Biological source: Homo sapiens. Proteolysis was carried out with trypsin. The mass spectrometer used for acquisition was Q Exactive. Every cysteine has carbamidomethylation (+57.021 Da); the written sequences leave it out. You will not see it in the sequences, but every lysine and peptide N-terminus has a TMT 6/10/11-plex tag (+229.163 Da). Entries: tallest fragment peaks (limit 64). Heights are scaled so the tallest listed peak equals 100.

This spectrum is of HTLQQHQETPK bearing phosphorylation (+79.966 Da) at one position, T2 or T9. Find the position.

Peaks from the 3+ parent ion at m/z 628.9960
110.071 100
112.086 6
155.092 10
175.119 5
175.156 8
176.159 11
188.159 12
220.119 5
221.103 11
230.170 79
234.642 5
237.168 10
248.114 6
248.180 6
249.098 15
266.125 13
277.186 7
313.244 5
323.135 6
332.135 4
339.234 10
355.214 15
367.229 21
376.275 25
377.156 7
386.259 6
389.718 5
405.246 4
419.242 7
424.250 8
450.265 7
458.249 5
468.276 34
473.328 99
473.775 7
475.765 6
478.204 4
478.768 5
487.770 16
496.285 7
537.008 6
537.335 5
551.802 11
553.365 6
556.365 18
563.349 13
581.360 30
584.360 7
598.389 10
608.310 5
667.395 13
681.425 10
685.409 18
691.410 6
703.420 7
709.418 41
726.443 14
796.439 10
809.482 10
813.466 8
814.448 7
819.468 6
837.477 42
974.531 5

So it is T9: HTLQQHQET(ph)PK. The fragment evidence, b2 at 468.276, b4 at 709.418 and b5 at 837.477, agrees with T9 but not with T2.

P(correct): 99%
Peak identities:
110.071  immonium H
230.170  tag ion
234.642  b2^2
237.168  y2^2
266.125  QH internal
339.234  a1
355.214  b4^2
367.229  b1
376.275  y1
419.242  b5^2
450.265  b2-H2O
468.276  b2
473.328  y2
475.765  y6-H3PO4^2
478.768  b6-H2O^2
487.770  b6^2
551.802  b7^2
553.365  a3
556.365  y3-H3PO4
563.349  b3-H2O
581.360  b3
681.425  a4
685.409  y4-H3PO4
691.410  b4-H2O
709.418  b4
809.482  a5
813.466  y5-H3PO4
819.468  b5-H2O
837.477  b5
974.531  b6